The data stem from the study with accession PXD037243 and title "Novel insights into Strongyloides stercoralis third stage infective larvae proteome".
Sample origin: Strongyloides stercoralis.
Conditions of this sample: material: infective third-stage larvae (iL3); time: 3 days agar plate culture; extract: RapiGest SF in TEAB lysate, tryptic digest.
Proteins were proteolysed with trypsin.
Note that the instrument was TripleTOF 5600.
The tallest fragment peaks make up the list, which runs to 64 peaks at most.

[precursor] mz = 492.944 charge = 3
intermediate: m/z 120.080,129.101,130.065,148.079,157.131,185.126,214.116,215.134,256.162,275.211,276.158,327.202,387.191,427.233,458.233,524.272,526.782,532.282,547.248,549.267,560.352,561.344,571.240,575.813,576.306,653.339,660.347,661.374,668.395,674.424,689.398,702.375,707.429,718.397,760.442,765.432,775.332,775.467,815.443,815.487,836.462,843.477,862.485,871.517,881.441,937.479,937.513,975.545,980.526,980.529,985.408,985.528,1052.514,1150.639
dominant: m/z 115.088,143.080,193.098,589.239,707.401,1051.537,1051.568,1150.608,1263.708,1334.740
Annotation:
y2 +KK	275.211
y6	707.401
y7 +E	836.462
y8 +T	937.513
y9 +N	1051.537
y10 +V	1150.608
y10²⁺	575.813
y11 +I	1263.708
y12 +A	1334.740
b2 +AA	143.080
b3 +A	214.116
b4 +I	327.202
y6-H2O	689.398
a2	115.088
F immonium	120.080
Ranked matches:
#1 AAAIVNTEFGLDKK	very strong, 99%
Elemental formula: C66H109N17O21
Cleavages seen: 8 of 13
Precursor neutral mass: 1475.810 Da